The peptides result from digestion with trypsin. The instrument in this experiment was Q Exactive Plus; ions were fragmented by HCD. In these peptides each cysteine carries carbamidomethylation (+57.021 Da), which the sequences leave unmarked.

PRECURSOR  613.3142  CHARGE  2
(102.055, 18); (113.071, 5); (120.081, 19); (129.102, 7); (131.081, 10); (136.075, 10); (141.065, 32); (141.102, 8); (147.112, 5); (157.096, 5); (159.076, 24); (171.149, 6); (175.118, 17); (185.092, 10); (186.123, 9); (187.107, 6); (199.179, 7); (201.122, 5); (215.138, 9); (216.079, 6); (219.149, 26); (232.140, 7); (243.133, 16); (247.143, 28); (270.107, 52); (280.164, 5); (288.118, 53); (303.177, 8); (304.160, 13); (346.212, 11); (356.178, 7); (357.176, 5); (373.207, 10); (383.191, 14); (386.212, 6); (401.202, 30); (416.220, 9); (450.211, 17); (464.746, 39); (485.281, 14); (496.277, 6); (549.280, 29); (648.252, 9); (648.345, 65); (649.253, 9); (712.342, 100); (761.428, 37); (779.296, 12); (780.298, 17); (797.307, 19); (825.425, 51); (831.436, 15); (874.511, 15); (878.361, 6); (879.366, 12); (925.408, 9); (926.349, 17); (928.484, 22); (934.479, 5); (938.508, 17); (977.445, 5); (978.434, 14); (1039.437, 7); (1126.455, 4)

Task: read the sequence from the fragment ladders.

In neutral form, the 2+ precursor at m/z 613.3142 has a mass of 1224.614 Da.

y series, reading in from the C-terminus, initial value water plus a proton (19.018):
y1 175.118: +156.100 = R
y2 232.140: +57.022 = G
y3 303.177: +71.037 = A
y4 450.211: +147.034 = M(+15.99)
y5 549.280: +99.069 = V
y6 712.342: +163.062 = Y
y7 825.425: +113.083 = L/I
y8 938.508: +113.083 = L/I
The whole peptide (MH+) lies 287.11 above the last y ion, matching possibly T + W (order not shown)

Start at 1.007 (a proton) and follow the b series from the N-terminus:
b2 159.076: +158.069 = possibly A + S, or G + T (order not shown)
b3 288.118: +129.042 = E
b4 401.202: +113.084 = L/I

These singly charged ions give only part of the sequence: [158.069 Da]ELLYVM(ox)AGR. Any L could be I.

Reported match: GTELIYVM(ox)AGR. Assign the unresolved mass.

158.069: GT, 158.069 by calculation
The peptide's calculated mass is 1224.617 Da.

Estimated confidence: 0.99
Marked peaks: imm. E (102.06), a2 (131.08), imm. Y (136.08), b2-H2O (141.07), b2 (159.08), y1 (175.12), internal EL-CO (215.14), y2 (232.14), internal EL (243.13), b3-H2O (270.11), b3 (288.12), y3 (303.18), a4 (373.21), b4-H2O (383.19), y4-CH4SO (386.21), b4 (401.20), y4 (450.21), y5-CH4SO (485.28), b5-H2O (496.28), y5 (549.28), y6-CH4SO (648.35), y6 (712.34), y7-CH4SO (761.43), y7 (825.43), y8-CH4SO (874.51), y8 (938.51)
Apparently also in the isolation window: FVVVMGGDDER, charge 2, m/z 612.29; its peaks: b2 (247.14), y2 (304.16), b3 (346.21), y6 (648.25), y7 (779.30), y8 (878.36)